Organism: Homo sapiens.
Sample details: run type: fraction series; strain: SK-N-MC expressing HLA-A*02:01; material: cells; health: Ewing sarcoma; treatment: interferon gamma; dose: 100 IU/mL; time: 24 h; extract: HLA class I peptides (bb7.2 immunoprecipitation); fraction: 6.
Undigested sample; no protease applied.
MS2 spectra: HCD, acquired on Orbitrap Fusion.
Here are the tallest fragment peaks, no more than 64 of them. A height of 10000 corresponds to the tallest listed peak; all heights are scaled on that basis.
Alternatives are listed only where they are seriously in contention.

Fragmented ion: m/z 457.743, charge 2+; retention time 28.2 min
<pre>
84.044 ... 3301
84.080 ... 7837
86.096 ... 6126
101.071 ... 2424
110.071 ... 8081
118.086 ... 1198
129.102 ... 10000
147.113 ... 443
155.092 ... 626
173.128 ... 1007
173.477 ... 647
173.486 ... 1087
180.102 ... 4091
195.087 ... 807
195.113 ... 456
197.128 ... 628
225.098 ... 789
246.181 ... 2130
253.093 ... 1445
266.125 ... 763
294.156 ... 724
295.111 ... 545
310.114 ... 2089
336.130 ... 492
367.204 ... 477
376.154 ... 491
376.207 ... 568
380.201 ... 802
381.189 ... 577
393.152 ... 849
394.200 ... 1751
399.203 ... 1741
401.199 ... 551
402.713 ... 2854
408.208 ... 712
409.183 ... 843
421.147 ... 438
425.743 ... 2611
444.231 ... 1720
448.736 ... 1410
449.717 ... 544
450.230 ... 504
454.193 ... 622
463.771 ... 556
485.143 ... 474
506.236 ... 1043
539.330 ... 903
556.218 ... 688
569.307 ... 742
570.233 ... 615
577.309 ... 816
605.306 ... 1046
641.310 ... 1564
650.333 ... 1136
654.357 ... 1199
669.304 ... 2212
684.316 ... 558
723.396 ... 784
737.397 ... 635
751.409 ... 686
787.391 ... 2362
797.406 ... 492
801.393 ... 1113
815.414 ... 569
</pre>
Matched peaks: {"110.07": "imm. H", "84.08": "imm. K-NH3", "86.10": "imm. L/I", "425.74": "precursor-CH4SO 2+", "669.30": "b6", "246.18": "y2", "310.11": "internal-DHG", "399.20": "b7 2+", "641.31": "a6", "448.74": "precursor-H2O 2+", "654.36": "y6", "118.09": "y1", "801.39": "y7", "605.31": "b6-CH4SO", "506.24": "b5-CH4SO", "539.33": "y5", "409.18": "internal-DHGV", "294.16": "internal-HGV", "737.40": "y7-CH4SO", "197.13": "b2-CH4SO", "570.23": "b5", "401.20": "y7 2+", "376.15": "b3"}
ID: LM[Oxidation]DHGVKV
Estimated confidence: 99%
Could also be: -
Explained intensity: 48%
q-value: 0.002
From protein: Amyloid protein-binding protein 2 (APPBP2, Q92624)
Position in protein: 86-93
Taxon: Homo sapiens
Order not fixed by the main ion series: H4-G5